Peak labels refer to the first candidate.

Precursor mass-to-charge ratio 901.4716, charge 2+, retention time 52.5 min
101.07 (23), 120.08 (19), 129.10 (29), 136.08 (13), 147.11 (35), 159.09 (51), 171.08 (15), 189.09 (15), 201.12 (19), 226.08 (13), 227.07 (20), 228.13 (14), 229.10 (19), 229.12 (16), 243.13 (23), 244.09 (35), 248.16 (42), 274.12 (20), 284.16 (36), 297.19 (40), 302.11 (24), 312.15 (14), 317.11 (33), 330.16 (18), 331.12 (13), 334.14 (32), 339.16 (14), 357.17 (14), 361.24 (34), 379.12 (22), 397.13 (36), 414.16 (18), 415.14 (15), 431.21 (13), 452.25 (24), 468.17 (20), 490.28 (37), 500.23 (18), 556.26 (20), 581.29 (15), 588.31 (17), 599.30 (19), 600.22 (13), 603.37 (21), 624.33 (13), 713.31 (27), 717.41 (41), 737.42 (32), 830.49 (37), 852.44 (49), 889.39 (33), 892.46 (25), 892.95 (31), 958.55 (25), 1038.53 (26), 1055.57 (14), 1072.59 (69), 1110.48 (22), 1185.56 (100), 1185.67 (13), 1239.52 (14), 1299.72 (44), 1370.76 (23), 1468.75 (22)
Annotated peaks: 101.07 is a_1, 129.10 is y_1-18, 147.11 is y_1, 171.08 is int ST-18, 189.09 is int ST, 226.08 is b_2-18, 227.07 is b_2-17, 228.13 is int NL, 243.13 is int LE, 244.09 is b_2, 248.16 is y_2, 331.12 is b_3, 339.16 is int NLE-18, 357.17 is int NLE, 361.24 is y_3, 414.16 is b_4-18, 415.14 is b_4-17, 490.28 is y_4, 600.22 is b_6-17, 603.37 is y_5, 713.31 is b_7-17, 717.41 is y_6, 830.49 is y_7, 892.46 is p-18^2+, 892.95 is p-17^2+, 958.55 is y_8, 1055.57 is y_9-17, 1072.59 is y_9, 1185.67 is y_10, 1299.72 is y_11, 1370.76 is y_12
Peptide candidates: {"QDSTANLNQLNLELTK": 0.99}
Monoisotopic mass: 1800.9218 Da; Error: +3.8 ppm; Share of listed intensity explained: 48%; Bond coverage: 14 of 15; Observed mass: 1800.929 Da; Cleavage: one end was not made by the enzyme

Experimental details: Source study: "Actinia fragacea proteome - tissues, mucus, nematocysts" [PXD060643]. Taxonomy: Actinia fragacea. Recorded for this sample: extract: SDT buffer protein extract, trypsin digest. The peptides come from proteins digested with trypsin. MS instrument: Q Exactive HF.